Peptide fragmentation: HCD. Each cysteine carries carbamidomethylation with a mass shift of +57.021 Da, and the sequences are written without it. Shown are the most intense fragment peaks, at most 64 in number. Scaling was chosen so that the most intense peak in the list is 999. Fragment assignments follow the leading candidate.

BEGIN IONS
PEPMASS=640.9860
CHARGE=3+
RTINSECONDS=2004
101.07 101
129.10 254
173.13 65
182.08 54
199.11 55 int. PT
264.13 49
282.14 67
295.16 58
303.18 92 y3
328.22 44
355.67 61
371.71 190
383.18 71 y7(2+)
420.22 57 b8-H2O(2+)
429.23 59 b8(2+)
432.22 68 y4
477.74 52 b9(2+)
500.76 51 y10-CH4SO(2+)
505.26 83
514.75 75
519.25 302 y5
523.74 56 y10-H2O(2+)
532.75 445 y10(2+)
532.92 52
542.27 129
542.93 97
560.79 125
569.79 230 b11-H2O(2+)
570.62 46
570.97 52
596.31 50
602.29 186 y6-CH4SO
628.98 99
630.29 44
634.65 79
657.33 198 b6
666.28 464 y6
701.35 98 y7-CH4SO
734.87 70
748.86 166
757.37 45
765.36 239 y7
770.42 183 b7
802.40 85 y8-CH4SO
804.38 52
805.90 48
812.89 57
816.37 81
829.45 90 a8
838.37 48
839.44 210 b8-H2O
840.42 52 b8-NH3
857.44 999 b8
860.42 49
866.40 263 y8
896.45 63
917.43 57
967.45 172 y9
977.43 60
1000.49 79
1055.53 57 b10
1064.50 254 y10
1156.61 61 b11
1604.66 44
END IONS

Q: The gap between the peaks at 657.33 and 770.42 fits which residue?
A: Gap of 113.09 observed, consistent with residue mass 113.08 for leucine or isoleucine (L/I).

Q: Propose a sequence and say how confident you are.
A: LGTRNDLSPTTVM[Oxidation]SEGAR
Confidence: confident

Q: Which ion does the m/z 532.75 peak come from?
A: The m/z 532.75 peak is y10(2+), meaning the last 10 residues (PTTVMSEGAR), charge 2+.

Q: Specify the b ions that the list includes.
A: b6, b7, b8, b9, b10 and b11.

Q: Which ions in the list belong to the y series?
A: y3, y4, y5, y6, y7, y8, y9 and y10.

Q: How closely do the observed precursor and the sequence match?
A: The calculated value is m/z 640.9863, and the resulting error is -0.5 ppm.